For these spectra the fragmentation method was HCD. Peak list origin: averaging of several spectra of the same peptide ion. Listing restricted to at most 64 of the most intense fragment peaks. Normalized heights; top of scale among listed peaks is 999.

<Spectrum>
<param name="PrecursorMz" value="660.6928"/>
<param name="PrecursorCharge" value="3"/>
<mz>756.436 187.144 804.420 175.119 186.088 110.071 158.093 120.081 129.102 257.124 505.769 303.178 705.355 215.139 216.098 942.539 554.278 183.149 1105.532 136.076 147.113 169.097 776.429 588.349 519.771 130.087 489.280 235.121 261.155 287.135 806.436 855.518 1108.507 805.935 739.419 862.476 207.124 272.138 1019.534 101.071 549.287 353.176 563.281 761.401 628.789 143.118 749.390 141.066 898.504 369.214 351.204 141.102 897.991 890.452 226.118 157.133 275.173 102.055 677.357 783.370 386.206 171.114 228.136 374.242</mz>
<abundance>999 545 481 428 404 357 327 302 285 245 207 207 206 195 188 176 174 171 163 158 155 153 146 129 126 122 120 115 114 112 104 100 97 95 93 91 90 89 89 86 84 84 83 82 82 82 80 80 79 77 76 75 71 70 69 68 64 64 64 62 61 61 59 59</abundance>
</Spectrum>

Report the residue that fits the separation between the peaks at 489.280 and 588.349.
That is a gap of 99.069, so it matches valine (V) (residue mass 99.068).

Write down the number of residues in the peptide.
19 residues in total.

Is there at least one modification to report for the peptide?
Yes. Reportable: a sodium ion in place of a proton on E7.

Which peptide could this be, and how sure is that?
NAALLAEVPHSVPAVTVNR plus a sodium ion in place of a proton (+21.982 Da), site not determined [0.99]

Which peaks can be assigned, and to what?
* 756.44 = y7
* 804.42 = b8
* 175.12 = y1
* 186.09 = b2
* 110.07 = immonium H
* 158.09 = a2
* 257.12 = b3
* 705.36 = b7
* 942.54 = y9
* 554.28 = b11-H2O 2+
* 169.10 = internal PA
* 776.43 = a8
* 588.35 = y5
* 519.77 = b10 2+
* 489.28 = y4
* 235.12 = internal PH
* 806.44 = y15 2+ 13C
* 805.94 = y15 2+
* 739.42 = y7-NH3
* 862.48 = y16 2+
* 207.12 = internal PH-CO
* 272.14 = y2-NH3
* 563.28 = b11 2+
* 143.12 = internal AV-CO
* 749.39 = y14 2+
* 898.50 = y17 2+ 13C
* 369.21 = internal PAVT
* 141.10 = internal PA-CO
* 897.99 = y17 2+
* 677.36 = a7
* 171.11 = internal AV

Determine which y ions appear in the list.
y1, y4, y5, y7, y9, y14, y15, y16 and y17.